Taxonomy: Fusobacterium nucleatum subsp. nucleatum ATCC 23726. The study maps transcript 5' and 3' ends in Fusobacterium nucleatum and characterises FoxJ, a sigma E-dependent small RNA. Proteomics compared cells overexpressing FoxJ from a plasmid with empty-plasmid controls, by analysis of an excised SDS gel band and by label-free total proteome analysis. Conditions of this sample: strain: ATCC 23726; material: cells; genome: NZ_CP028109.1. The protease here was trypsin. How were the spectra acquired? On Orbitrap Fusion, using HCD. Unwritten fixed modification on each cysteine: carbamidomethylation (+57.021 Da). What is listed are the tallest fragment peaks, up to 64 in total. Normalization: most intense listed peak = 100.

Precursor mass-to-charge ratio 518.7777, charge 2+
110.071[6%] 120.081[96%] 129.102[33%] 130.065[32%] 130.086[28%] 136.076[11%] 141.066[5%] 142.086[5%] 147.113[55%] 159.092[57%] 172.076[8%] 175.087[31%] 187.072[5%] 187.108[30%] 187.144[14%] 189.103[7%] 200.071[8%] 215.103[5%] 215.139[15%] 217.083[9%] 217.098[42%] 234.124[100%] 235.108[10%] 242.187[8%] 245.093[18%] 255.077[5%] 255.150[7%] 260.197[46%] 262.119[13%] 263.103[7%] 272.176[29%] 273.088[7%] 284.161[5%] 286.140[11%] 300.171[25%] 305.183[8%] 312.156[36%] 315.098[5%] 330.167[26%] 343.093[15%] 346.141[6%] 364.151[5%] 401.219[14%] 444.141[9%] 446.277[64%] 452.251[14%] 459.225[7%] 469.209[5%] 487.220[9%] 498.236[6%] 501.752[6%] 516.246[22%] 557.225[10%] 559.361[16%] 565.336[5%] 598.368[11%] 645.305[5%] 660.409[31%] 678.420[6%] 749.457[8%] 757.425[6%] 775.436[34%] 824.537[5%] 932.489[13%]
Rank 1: NFDTIWLK
Match probability: 0.99
Precursor mass error: +1.8 ppm
Matched intensity: 69%
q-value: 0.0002
Protein: AAA-ATPase-like domain-containing protein (HMPREF0397_0320, D5RAT5)
Precursor neutral mass: 1035.541 Da
Peak assignments:
- 120.081: immonium F
- 129.102: y1-H2O
- 130.086: y1-NH3
- 147.113: y1
- 159.092: immonium W
- 187.144: int. TI-CO
- 215.139: int. TI
- 217.083: int. DT
- 234.124: a2
- 235.108: int. FD-CO
- 242.187: y2-H2O
- 245.093: b2-NH3
- 260.197: y2
- 262.119: b2
- 263.103: int. FD
- 272.176: int. IW-CO
- 300.171: int. IW
- 312.156: int. DTI-H2O
- 330.167: int. DTI
- 346.141: int. FDT-H2O
- 364.151: int. FDT
- 401.219: int. TIW
- 446.277: y3
- 516.246: int. DTIW
- 559.361: y4
- 660.409: y5
- 757.425: y6-H2O
- 775.436: y6